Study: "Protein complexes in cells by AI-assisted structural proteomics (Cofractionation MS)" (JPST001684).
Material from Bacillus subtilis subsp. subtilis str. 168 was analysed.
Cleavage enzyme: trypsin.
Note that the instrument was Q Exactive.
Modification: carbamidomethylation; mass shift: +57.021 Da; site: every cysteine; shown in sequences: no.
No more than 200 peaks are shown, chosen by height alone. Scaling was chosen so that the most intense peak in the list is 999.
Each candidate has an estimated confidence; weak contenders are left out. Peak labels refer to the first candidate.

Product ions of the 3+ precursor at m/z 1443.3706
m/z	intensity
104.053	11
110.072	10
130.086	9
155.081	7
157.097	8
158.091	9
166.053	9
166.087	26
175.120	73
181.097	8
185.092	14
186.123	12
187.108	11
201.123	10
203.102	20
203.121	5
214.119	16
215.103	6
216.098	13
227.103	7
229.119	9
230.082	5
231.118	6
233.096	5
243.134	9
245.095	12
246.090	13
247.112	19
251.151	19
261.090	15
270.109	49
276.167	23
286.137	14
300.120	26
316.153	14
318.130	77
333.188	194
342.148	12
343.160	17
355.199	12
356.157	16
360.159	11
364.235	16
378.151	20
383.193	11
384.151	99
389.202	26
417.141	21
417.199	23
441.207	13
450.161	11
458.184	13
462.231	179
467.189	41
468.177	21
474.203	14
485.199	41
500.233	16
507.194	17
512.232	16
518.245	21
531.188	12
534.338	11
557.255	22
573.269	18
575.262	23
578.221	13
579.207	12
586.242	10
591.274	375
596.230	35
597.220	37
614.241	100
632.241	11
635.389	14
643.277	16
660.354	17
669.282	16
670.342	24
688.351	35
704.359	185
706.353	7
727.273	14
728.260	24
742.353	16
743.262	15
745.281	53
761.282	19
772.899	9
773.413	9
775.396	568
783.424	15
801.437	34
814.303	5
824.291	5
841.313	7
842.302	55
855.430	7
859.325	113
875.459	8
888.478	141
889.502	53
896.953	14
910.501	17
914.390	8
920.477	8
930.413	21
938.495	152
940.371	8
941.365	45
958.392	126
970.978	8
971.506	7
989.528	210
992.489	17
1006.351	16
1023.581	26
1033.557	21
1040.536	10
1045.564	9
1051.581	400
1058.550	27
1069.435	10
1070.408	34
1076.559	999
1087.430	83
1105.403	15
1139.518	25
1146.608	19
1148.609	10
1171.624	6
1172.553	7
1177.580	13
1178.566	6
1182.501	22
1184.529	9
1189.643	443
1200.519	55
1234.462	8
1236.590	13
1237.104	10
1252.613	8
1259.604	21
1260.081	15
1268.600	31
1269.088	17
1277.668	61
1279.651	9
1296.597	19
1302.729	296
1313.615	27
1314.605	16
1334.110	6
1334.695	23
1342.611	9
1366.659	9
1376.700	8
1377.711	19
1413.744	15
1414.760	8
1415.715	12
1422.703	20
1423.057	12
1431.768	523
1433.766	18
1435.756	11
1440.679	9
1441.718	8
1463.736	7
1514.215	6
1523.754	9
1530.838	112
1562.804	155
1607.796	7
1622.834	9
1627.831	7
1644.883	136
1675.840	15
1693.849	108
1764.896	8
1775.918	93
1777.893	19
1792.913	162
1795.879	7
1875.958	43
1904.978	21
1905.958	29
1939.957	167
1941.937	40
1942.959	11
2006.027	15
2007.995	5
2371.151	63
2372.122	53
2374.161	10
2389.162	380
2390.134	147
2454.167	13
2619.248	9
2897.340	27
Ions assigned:
175.12,y1 +R
276.17,y2 +T
333.19,y3 +G
462.23,y4 +E
591.27,y5 +E
704.36,y6 +I
775.40,y7 +A
888.48,y8 +I
989.53,y9 +T
1076.56,y10 +S
1189.64,y11 +I
1302.73,y12 +L
1431.77,y13 +E
1530.84,y14 +V
1644.88,y15 +N
1775.92,y16 +M
1904.98,y17 +E
2006.03,y18 +T
2389.16,y22
1268.60,y23^2 +M(ox)
203.10,b2 +TT
318.13,b3 +D
417.20,b4 +V
518.25,b5 +T
688.35,b7 +GI
801.44,b8 +I
938.50,b9 +H
1051.58,b10 +L
1277.67,b12 +PE
1334.70,b13 +G
1433.77,b14 +V
1562.80,b15 +E
1693.85,b16 +M
1792.91,b17 +V
896.95,b17^2
1939.96,b18 +M(ox)
1342.61,b25^2
2897.34,b27 +NV
158.09,y1-17
573.27,y5-18
1058.55,y10-18
1171.62,y11-18
2371.15,y22-18
2372.12,y22-17
1259.60,y23-18^2
1260.08,y23-17^2
185.09,b2-18
300.12,b3-18
500.23,b5-18
557.26,b6-18
670.34,b7-18
783.42,b8-18
920.48,b9-18
772.90,b15-18^2
1675.84,b16-18
1875.96,b18-64
1334.11,b25-17^2
389.20,a4
660.35,a7
910.50,a9
1023.58,a10
155.08,internal PG
157.10,internal GV
186.12,internal NV-28
187.11,internal DV-28
201.12,internal VT
203.12,internal MV-28
214.12,internal NV
215.10,internal DV
216.10,internal NT
227.10,internal PE
229.12,internal VE
231.12,internal MV
233.10,internal EM-28
243.13,internal EL
245.10,internal M(ox)P
246.09,internal MN
247.11,internal VM(ox)
251.15,internal IH
261.09,internal EM
270.11,internal PGD
316.15,internal TDV
342.15,internal VEM-18
343.16,internal NVE
360.16,internal VEM
364.24,internal IIH
378.15,internal MVM(ox)
383.19,internal PEGV
384.15,internal PGDN
417.14,internal M(ox)PGD
474.20,internal EMNV
485.20,internal PGDNT
507.19,internal EMVM(ox)
512.23,internal PEGVE
614.24,internal PGDNTE
643.28,internal PEGVEM
104.05,imm M
110.07,imm H
Candidate: TTDVTGIIHLPEGVEMVM(ox)PGDNTEMNVELISTIAIEEGTR - 99%
Modified residues: oxidation on M18 | Mass error: -0.2 ppm | Intensity explained: 79% | Bond coverage: 33 of 39 | Protein match: Elongation factor Tu (tuf, P33166) | Order not fixed by the main ion series: G6-I7, P11-E12, P19-N22